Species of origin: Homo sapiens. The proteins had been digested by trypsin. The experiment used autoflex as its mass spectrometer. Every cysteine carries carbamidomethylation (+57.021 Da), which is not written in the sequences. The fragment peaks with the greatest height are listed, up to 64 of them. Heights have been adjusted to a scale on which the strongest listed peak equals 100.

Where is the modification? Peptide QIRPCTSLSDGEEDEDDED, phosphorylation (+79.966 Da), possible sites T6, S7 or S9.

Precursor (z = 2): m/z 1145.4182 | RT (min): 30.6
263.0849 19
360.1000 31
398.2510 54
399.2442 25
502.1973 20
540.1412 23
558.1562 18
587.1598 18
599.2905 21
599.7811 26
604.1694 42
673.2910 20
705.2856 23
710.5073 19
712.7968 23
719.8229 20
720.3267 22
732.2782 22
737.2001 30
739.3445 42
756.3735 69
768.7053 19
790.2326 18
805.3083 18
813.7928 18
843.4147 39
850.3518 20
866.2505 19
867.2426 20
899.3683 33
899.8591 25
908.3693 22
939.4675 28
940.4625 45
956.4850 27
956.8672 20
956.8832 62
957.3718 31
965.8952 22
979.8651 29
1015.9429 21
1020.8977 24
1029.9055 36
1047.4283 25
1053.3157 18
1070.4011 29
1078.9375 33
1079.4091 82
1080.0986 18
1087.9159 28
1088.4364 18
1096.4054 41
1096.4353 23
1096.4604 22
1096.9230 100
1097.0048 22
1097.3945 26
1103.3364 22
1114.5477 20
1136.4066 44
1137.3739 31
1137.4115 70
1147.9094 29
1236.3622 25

Evidence: b7 at 843.4147 and b8 at 956.4850. Fits S9. Does not fit S7. A modification at S9 accounts for b6 at 756.3735, b7 at 843.4147 and b8 at 956.4850, whereas one at T6 does not. The modification is located at S9, i.e. QIRPCTSLS[Phospho]DGEEDEDDED.

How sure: almost certain, 99%
Annotation: 263.08 (y2), 737.20 (y6), 866.25 (y7), 398.25 (b3), 756.37 (b6), 843.41 (b7), 956.49 (b8), 712.80 (b12^2), 899.37 (b15^2), 956.87 (b16^2), 360.10 (y3-18), 604.17 (y5-18), 1236.36 (y11-98), 739.34 (b6-17), 939.47 (b8-17), 599.29 (b11-98^2), 850.35 (b15-98^2), 1029.91 (b18-98^2), 1070.40 (b18-17^2), 1096.44 (p-98^2), 1136.41 (p-18^2), 957.37 (b16^2 iso1)